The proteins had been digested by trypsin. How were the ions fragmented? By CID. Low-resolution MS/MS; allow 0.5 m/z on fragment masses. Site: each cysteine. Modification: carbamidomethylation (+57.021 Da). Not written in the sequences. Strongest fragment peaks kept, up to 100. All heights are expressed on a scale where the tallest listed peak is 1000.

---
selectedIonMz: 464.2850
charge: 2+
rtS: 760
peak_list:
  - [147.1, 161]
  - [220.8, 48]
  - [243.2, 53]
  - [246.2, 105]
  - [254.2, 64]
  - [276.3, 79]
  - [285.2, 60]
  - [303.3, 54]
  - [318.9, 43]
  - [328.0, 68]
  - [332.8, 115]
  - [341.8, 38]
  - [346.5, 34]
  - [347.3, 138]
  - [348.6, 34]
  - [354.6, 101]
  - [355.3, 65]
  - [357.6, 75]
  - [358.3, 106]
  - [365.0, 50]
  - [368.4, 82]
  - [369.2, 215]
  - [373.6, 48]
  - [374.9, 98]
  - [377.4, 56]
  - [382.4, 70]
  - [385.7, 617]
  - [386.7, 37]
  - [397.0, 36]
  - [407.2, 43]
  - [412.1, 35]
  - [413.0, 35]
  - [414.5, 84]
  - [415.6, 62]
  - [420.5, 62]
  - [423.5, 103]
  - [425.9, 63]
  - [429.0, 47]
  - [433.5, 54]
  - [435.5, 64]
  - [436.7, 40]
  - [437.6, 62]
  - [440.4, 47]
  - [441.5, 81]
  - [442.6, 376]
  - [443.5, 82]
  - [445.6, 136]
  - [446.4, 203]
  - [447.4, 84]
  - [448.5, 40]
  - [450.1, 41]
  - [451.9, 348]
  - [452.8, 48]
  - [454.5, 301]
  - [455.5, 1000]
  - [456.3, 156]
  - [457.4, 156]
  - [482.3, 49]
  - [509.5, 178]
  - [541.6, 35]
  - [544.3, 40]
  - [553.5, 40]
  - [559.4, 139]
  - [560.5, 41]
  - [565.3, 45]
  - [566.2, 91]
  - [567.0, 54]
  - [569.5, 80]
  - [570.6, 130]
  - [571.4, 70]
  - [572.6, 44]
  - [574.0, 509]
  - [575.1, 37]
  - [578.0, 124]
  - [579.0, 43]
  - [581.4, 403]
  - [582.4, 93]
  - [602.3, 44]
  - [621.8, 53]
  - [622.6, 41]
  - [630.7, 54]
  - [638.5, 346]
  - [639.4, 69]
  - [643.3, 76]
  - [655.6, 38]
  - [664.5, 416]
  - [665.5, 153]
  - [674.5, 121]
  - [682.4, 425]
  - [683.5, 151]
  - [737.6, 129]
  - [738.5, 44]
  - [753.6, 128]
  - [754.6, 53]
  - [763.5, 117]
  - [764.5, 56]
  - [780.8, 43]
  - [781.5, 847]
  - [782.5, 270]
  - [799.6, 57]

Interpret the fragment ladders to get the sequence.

The 2+ precursor ion, m/z 464.2850, has neutral mass 926.555 Da.

Reading from the C-terminal end, the y series starts at water plus a proton (19.018):
y1 147.1: +128.1 = K/Q
y2 246.2: +99.1 = V
y3 347.3: +101.1 = T
y4 446.4: +99.1 = V
y5 559.4: +113.0 = L/I
y6 674.5: +115.1 = D
Step from the final y ion to the whole peptide (MH+): 253.1 = maybe P + R; order not shown

b ladder as read from the N-terminus, with a proton (1.007) as the base:
b2 254.2: +253.2 = maybe P + R; order not shown
b3 369.2: +115.0 = D
b4 482.3: +113.1 = L/I
b5 581.4: +99.1 = V
b6 682.4: +101.0 = T
b7 781.5: +99.1 = V
Spacing between the final b ion and MH+ minus water: 128.1 = K/Q

Combined: [gap 253.2]DLVTV(K/Q). These steps give only the mass of each gap. Leu and Ile weigh the same, so both are written L.

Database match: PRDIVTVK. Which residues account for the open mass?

- PR: calculated 253.154, observed 253.2
The peptide's calculated mass is 926.555 Da.

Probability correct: 99%
Annotation:
147.1,y1
246.2,y2
347.3,y3
446.4,y4
559.4,y5
674.5,y6
254.2,b2
369.2,b3
482.3,b4
581.4,b5
682.4,b6
781.5,b7
664.5,b6-H2O
763.5,b7-H2O
455.5,p-H2O^2
447.4,y4 13C
560.5,y5 13C
582.4,b5 13C
665.5,b6-H2O 13C
683.5,b6 13C
782.5,b7 13C